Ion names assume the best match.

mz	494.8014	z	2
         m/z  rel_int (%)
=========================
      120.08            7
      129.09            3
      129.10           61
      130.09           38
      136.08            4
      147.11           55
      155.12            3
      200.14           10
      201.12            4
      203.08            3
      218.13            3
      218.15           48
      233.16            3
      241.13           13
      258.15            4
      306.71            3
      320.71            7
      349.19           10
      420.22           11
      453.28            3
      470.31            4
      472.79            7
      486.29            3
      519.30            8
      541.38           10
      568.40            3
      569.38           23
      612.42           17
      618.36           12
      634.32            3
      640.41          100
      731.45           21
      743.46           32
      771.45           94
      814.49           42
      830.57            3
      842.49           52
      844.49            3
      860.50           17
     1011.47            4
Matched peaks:
640.41 → b6
771.45 → b7
129.10 → y1-H2O
147.11 → y1
842.49 → b8
218.15 → y2
130.09 → y1-NH3
731.45 → y7
618.36 → y6
420.22 → y4
349.19 → y3
200.14 → y2-H2O
519.30 → y5
320.71 → b6²⁺
201.12 → y2-NH3
470.31 → b4
453.28 → b4-NH3
203.08 → internal AM
486.29 → precursor-NH3²⁺
Hits:
- [+42.0106]-SKIVVAMAK (90%)
Mods: acetylation on the N-terminus; Chemical formula: C44H81N11O12S; Calculated monoisotopic mass: 987.5787 Da; Precursor mass error: +9.7 ppm; Protein's organism: Homo sapiens

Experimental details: The sample under study is from Homo sapiens. The experiment used HCD for fragmentation.